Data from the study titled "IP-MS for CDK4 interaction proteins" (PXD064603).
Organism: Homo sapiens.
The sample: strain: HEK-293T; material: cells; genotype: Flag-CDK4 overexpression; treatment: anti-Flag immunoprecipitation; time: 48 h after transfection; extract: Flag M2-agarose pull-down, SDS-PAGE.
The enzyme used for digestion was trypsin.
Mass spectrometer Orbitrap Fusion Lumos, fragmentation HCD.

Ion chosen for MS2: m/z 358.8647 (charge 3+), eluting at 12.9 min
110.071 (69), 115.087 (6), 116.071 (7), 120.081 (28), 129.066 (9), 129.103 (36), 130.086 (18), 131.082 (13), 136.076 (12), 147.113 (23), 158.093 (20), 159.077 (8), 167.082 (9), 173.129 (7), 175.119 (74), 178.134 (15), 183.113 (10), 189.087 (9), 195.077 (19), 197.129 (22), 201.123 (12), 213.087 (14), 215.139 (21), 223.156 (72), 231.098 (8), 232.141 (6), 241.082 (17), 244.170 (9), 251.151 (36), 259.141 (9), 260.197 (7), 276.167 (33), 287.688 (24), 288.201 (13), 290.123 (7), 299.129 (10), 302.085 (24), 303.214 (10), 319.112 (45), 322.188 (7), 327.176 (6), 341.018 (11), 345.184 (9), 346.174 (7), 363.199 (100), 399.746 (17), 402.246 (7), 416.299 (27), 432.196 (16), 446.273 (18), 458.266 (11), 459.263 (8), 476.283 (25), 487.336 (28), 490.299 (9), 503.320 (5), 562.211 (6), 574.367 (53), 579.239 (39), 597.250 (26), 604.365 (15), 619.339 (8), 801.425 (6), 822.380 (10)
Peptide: EEELSALRK
Probability: 99%
Modified residues: none | Precursor mass error: +0.5 ppm | Share of listed intensity explained: 21% | Backbone bonds with an ion: 5 of 8 | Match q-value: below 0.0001 | Protein: Huntingtin-interacting protein 1 (HIP1, O00291) | Organism: Homo sapiens | Neutral mass: 1073.572 Da | Order not fixed by the main ion series: E1-L4
What each peak is:
110.071 69 ?
115.087 6 ?
116.071 7 ?
120.081 28 ?
129.066 9 ?
129.103 36 y1-H2O
130.086 18 y1-NH3
131.082 13 ?
136.076 12 ?
147.113 23 y1
158.093 20 ?
159.077 8 ?
167.082 9 ?
173.129 7 ?
175.119 74 ?
178.134 15 ?
183.113 10 ?
189.087 9 ?
195.077 19 ?
197.129 22 ?
201.123 12 ?
213.087 14 ?
215.139 21 ?
223.156 72 ?
231.098 8 a2
232.141 6 ?
241.082 17 b2-H2O
244.170 9 y4^2+
251.151 36 ?
259.141 9 ?
260.197 7 ?
276.167 33 ?
287.688 24 y5^2+
288.201 13 ?
290.123 7 ?
299.129 10 ?
302.085 24 ?
303.214 10 y2
319.112 45 ?
322.188 7 ?
327.176 6 ?
341.018 11 ?
345.184 9 ?
346.174 7 ?
363.199 100 ?
399.746 17 y7-H2O^2+
402.246 7 ?
416.299 27 y3
432.196 16 ?
446.273 18 ?
458.266 11 ?
459.263 8 ?
476.283 25 ?
487.336 28 y4
490.299 9 ?
503.320 5 ?
562.211 6 ?
574.367 53 y5
579.239 39 ?
597.250 26 ?
604.365 15 ?
619.339 8 ?
801.425 6 ?
822.380 10 ?